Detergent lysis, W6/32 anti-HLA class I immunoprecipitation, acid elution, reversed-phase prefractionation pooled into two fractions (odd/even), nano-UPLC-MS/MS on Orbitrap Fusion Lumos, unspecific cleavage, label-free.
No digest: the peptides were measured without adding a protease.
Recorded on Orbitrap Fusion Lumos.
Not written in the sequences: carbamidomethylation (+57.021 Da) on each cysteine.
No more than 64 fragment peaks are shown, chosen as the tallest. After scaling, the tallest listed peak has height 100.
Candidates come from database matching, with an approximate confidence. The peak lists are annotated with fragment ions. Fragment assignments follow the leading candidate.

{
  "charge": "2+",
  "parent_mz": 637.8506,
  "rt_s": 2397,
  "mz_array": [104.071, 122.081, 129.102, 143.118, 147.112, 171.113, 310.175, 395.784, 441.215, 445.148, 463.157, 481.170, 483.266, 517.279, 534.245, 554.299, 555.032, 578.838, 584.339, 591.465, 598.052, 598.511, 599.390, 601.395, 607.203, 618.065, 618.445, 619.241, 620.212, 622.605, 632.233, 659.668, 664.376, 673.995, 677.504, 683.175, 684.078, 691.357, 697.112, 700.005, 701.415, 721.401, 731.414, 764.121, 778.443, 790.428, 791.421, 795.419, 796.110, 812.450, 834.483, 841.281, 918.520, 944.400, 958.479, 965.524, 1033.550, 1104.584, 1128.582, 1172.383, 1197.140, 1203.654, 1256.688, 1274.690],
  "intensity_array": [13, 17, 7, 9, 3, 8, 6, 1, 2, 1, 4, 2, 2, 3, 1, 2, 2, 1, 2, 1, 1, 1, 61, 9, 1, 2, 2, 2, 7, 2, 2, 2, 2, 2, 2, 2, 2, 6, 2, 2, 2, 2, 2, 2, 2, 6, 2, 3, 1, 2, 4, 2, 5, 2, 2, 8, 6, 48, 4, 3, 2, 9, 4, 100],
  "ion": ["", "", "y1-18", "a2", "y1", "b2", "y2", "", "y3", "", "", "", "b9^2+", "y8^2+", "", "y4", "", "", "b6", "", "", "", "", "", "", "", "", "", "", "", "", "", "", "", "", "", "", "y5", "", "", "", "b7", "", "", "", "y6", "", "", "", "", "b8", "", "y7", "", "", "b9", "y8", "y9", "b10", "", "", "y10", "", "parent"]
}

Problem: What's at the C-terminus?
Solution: The residue is lysine (K).

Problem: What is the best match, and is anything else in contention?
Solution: AVADKVHLMYK [almost certain, 99%]

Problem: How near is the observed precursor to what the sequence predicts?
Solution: Computed m/z 637.8499, giving +1.1 ppm error.

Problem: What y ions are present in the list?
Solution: y1, y2, y3, y4, y5, y6, y7, y8, y9 and y10.

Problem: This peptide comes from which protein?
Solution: E3 ubiquitin/ISG15 ligase TRIM25 (TRIM25, Q14258), residues 592 to 602.